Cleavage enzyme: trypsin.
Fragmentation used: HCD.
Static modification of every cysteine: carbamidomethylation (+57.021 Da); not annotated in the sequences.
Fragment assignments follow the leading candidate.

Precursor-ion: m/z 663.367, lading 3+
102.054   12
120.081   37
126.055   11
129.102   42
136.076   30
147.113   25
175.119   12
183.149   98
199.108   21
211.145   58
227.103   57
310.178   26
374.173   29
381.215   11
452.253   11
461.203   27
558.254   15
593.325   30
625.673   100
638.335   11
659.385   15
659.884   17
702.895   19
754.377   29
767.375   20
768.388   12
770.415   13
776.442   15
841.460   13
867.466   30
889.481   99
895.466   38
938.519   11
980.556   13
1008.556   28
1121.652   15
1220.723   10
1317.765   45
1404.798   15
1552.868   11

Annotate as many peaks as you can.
{"y16 3+": 625.67, "y15 2+": 889.48, "a2": 183.15, "b2": 211.15, "PE internal": 227.10, "y11": 1317.77, "y1-H2O": 129.10, "y7": 895.47, "imm F": 120.08, "b8": 867.47, "y15 3+": 593.33, "imm Y": 136.08, "PEF internal": 374.17, "y8": 1008.56, "PEFS internal": 461.20, "y2": 310.18, "y1": 147.11, "PE-CO internal": 199.11, "y6": 767.38, "y12 2+": 702.90, "y11 2+ M+1": 659.88, "y11 2+": 659.39, "y13 2+": 776.44, "y9": 1121.65, "y12": 1404.80, "b9": 980.56, "b7": 768.39, "imm E": 102.05, "y3": 381.22, "y5": 638.34, "y4": 452.25, "y10": 1220.72}

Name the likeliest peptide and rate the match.
1. LPPEFSPVIIKEWAAYK (almost certain, 99%)